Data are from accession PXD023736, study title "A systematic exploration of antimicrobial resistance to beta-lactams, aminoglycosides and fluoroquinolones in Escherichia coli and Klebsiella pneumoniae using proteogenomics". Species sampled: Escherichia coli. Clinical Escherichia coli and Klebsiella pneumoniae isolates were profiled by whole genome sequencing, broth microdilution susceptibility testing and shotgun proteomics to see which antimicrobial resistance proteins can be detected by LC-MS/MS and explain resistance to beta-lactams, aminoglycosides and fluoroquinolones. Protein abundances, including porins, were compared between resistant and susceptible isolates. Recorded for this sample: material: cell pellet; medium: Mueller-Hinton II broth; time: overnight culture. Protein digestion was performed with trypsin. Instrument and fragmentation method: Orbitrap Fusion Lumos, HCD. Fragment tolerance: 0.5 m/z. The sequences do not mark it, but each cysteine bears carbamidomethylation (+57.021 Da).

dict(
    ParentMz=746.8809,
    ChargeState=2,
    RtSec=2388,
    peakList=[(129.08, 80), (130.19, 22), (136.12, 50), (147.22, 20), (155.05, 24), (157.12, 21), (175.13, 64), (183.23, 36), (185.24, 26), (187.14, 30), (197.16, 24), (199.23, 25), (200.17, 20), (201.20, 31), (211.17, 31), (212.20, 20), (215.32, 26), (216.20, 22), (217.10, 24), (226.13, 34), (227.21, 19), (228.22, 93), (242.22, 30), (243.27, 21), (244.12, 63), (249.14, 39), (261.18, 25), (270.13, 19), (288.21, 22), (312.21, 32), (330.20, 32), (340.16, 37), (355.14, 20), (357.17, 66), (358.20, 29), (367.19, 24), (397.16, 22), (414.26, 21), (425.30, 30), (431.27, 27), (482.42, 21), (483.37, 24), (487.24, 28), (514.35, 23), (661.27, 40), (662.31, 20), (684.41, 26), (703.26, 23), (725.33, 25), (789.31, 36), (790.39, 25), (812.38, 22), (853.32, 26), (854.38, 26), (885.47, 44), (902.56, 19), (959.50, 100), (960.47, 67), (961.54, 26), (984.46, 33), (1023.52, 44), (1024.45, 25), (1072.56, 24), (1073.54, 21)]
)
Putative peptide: LNELGLQFM(ox)QGAR - 99%
Theoretical neutral mass: 1491.7504 Da; Bonds covered: 7 of 12; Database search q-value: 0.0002; Protein's organism: Escherichia coli; Observed mass: 1491.747 Da; Order taken from the database: L1-N2, G5-L6, F8-M9, Q10-A12
Annotated peaks:
157.12	y_1-H2O+
175.13	y_1+
211.17	b_2-NH3+
228.22	b_2+
340.16	b_3-NH3+
357.17	b_3+
414.26	y_4-NH3+
431.27	y_4+
725.33	y_6+
853.32	y_7+
1023.52	y_9+
1024.45	y_9+ isotope